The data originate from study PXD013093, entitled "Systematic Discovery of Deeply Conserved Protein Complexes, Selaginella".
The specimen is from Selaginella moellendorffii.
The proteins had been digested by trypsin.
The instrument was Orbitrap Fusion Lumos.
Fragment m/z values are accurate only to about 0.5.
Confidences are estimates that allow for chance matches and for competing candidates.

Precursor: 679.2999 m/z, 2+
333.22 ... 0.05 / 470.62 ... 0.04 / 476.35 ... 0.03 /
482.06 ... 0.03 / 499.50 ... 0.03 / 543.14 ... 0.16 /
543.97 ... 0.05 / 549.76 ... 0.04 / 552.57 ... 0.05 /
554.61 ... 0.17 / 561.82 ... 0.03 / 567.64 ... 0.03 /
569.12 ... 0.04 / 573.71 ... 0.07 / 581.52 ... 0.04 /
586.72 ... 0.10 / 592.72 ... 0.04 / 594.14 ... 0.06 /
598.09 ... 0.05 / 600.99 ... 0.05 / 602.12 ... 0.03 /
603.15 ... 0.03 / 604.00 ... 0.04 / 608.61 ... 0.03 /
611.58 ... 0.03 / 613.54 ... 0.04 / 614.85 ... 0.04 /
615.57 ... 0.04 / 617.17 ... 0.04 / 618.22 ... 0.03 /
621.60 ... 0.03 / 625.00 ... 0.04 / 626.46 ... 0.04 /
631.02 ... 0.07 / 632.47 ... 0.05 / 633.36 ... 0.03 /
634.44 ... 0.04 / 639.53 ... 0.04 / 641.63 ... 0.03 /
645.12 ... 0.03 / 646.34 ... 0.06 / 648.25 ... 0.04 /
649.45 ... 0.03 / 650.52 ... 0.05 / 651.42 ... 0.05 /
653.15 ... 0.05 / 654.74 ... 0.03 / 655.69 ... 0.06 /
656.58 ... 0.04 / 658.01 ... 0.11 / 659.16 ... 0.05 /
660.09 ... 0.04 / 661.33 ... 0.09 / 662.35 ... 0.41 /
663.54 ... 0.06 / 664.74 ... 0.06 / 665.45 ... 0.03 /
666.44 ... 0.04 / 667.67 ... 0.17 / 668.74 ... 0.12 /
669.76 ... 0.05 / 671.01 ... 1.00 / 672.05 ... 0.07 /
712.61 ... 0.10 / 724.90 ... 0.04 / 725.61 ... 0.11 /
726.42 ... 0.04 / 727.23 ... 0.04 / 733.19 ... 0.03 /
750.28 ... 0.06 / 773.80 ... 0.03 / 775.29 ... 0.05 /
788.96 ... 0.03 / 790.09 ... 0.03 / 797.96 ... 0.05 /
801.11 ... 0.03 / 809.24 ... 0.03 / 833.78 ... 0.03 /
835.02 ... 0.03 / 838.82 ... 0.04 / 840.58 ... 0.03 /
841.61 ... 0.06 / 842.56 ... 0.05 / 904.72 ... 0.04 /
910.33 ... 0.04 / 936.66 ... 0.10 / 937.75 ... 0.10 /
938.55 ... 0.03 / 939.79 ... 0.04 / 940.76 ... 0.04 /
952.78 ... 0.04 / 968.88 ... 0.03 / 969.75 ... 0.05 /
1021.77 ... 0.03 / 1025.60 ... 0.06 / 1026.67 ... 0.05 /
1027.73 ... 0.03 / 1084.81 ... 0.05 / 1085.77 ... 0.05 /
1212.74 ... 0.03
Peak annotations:
333.22,y2
712.61,y5
841.61,y6
543.14,y8^2+
586.72,y9^2+
646.34,b5
1025.60,b8
Best candidate: WSDQENQHWK 0.99
Modifications: none
Chemical formula: C60H80N18O19
Calculated mass: 1356.5847 Da
Matched intensity: 9%
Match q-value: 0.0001
Order not fixed by the main ion series: D3-Q4, N6-H8, W9-K10